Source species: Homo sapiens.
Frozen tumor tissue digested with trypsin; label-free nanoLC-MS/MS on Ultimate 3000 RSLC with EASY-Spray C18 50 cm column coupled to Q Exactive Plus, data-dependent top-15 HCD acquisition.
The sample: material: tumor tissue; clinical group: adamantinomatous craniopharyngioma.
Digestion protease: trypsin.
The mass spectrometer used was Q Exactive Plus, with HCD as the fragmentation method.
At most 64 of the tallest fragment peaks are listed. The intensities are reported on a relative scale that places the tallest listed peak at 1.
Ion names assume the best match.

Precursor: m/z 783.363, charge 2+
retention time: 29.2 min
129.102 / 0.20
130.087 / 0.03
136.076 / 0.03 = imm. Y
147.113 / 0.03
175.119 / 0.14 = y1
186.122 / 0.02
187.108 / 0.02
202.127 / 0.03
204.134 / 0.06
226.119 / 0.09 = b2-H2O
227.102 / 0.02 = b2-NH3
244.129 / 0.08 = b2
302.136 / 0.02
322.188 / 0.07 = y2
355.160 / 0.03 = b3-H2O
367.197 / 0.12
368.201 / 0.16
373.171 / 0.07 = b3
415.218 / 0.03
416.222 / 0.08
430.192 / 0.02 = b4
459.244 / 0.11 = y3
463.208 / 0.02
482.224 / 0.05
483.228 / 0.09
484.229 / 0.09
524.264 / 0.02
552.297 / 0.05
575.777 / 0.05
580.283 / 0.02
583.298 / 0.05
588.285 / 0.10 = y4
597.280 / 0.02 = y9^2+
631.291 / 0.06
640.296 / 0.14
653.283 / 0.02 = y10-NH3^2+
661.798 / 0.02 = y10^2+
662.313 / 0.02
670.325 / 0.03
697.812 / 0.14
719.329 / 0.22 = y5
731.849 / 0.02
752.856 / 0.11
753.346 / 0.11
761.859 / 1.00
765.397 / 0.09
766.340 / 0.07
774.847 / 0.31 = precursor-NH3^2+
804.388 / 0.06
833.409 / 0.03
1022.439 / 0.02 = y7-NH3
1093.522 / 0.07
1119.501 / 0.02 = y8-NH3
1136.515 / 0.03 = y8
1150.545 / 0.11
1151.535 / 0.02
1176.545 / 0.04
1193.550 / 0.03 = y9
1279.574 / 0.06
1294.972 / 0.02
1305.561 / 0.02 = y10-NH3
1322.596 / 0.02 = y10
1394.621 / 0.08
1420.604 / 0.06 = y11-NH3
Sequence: KDEGPYR[+0.9840]MEHFR
Conf.: high, 85%
Other contenders: none found
Mods: citrullination on R7 | Formula: C68H100N20O21S | Calculated monoisotopic mass: 1564.7093 Da | Explained intensity: 31% | Bonds covered: 8 of 11 | Taxon: Homo sapiens | Measured neutral mass: 1564.711 Da